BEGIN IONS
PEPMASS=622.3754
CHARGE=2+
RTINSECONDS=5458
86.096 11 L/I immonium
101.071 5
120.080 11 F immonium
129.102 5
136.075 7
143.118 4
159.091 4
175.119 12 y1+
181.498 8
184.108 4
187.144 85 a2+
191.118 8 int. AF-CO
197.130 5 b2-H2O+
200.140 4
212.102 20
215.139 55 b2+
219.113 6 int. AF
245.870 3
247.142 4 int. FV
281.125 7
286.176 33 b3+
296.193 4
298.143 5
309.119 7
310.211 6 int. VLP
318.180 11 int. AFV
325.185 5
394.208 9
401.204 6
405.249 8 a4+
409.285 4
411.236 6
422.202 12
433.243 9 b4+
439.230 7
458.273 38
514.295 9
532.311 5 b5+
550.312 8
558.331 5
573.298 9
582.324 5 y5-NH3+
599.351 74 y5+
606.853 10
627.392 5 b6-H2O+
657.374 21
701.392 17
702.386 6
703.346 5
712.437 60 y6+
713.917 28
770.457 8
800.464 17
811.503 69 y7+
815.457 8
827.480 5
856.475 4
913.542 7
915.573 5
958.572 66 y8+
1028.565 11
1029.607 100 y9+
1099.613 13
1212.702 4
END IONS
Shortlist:
1) TLAFVLPVVER [99%]
Modifications: none
Chemical formula: C59H98N14O15
Precursor error: +2.1 ppm
Share of listed intensity explained: 63%
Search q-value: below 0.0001
Source protein: ATP-dependent RNA helicase (TGME49_205540, S8GDR3)
Protein's organism: Toxoplasma gondii

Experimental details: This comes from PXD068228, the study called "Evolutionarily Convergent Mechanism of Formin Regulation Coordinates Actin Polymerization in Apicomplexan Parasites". The sample originates from Toxoplasma gondii ME49. Sample details: strain: ME49; extract: in-gel tryptic digest. Digested with trypsin. Recorded on Orbitrap Eclipse.